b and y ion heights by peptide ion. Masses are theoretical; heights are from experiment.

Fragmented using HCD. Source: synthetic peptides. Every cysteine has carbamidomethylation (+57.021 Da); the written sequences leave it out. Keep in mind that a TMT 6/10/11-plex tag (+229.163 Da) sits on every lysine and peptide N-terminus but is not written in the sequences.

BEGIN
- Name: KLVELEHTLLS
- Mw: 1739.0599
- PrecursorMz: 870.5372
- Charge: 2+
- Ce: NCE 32
│ MZ │ int │ assignment │
│ 110.071 │ 15 │ imm(H) │
│ 219.134 │ 3 │ y2 │
│ 521.357 │ 8 │ b5++ │
│ 570.325 │ 5 │ y5 │
│ 585.879 │ 56 │ b6++ │
│ 587.428 │ 6 │ b1 │
│ 654.408 │ 86 │ b7++ │
│ 700.512 │ 6 │ b2 │
│ 704.932 │ 100 │ b8++ │
│ 761.474 │ 47 │ b9++ │
│ 799.581 │ 7 │ b3 │
│ 818.016 │ 30 │ b10++ │
│ 928.623 │ 12 │ b4 │
│ 1041.707 │ 10 │ b5 │
│ 1170.750 │ 33 │ b6 │
│ 1307.809 │ 2 │ b7 │
END

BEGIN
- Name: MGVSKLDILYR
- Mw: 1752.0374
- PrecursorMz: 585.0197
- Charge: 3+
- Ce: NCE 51
│ MZ │ int │ assignment │
│ 175.119 │ 100 │ y1 │
│ 338.182 │ 18 │ y2 │
│ 361.211 │ 27 │ b1 │
│ 418.232 │ 53 │ b2 │
│ 451.266 │ 12 │ y3 │
│ 481.299 │ 22 │ b5++ │
│ 517.301 │ 30 │ b3 │
│ 537.841 │ 7 │ b6++ │
│ 564.350 │ 68 │ y4 │
│ 595.354 │ 54 │ b7++ │
│ 604.333 │ 16 │ b4 │
│ 679.377 │ 9 │ y5 │
│ 792.461 │ 5 │ y6 │
END

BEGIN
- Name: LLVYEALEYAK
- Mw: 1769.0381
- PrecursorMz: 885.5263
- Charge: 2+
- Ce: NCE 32
│ MZ │ int │ assignment │
│ 343.254 │ 74 │ b1 │
│ 376.276 │ 47 │ y1 │
│ 447.313 │ 39 │ y2 │
│ 456.338 │ 93 │ b2 │
│ 555.407 │ 100 │ b3 │
│ 610.376 │ 54 │ y3 │
│ 718.470 │ 37 │ b4 │
│ 739.419 │ 43 │ y4 │
│ 847.513 │ 53 │ b5 │
│ 852.503 │ 34 │ y5 │
│ 918.550 │ 43 │ b6 │
│ 923.540 │ 52 │ y6 │
│ 1031.634 │ 33 │ b7 │
│ 1052.583 │ 41 │ y7 │
│ 1160.676 │ 45 │ b8 │
│ 1215.646 │ 89 │ y8 │
│ 1314.714 │ 45 │ y9 │
│ 1323.740 │ 20 │ b9 │
│ 1394.777 │ 15 │ b10 │
│ 1427.798 │ 39 │ y10 │
END

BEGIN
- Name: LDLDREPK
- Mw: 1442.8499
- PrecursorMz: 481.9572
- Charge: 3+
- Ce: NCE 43
│ MZ │ int │ assignment │
│ 237.168 │ 14 │ y2++ │
│ 343.254 │ 21 │ b1 │
│ 376.276 │ 49 │ y1 │
│ 379.740 │ 42 │ y4++ │
│ 421.750 │ 19 │ b5++ │
│ 437.253 │ 2 │ y5++ │
│ 458.281 │ 100 │ b2 │
│ 473.328 │ 95 │ y2 │
│ 486.272 │ 10 │ b6++ │
│ 493.795 │ 33 │ y6++ │
│ 551.309 │ 8 │ y7++ │
│ 571.365 │ 21 │ b3 │
│ 602.371 │ 14 │ y3 │
│ 686.392 │ 45 │ b4 │
END

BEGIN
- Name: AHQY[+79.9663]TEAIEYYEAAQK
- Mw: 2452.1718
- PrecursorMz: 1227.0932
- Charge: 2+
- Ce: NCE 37
│ MZ │ int │ assignment │
│ 301.207 │ 57 │ b1 │
│ 376.276 │ 100 │ y1 │
│ 438.266 │ 67 │ b2 │
│ 504.334 │ 52 │ y2 │
│ 566.325 │ 57 │ b3 │
│ 575.371 │ 55 │ y3 │
│ 646.409 │ 50 │ y4 │
│ 775.451 │ 26 │ y5 │
│ 809.354 │ 10 │ b4 │
│ 938.514 │ 21 │ y6 │
│ 1039.445 │ 23 │ b6 │
│ 1101.578 │ 31 │ y7 │
│ 1110.482 │ 24 │ b7 │
│ 1230.620 │ 15 │ y8 │
│ 1352.609 │ 17 │ b9 │
│ 1414.742 │ 14 │ y10 │
END

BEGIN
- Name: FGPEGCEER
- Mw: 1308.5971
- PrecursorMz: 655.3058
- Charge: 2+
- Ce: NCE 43
│ MZ │ int │ assignment │
│ 175.119 │ 100 │ y1 │
│ 304.162 │ 74 │ y2 │
│ 377.239 │ 43 │ b1 │
│ 433.204 │ 5 │ y3 │
│ 434.260 │ 47 │ b2 │
│ 438.679 │ 1 │ y7++ │
│ 467.190 │ 1 │ y8++ │
│ 531.313 │ 3 │ b3 │
│ 593.235 │ 3 │ y4 │
│ 650.256 │ 37 │ y5 │
│ 660.355 │ 23 │ b4 │
│ 717.377 │ 19 │ b5 │
│ 779.299 │ 3 │ y6 │
│ 876.352 │ 9 │ y7 │
│ 877.408 │ 10 │ b6 │
│ 933.373 │ 21 │ y8 │
│ 1006.450 │ 6 │ b7 │
END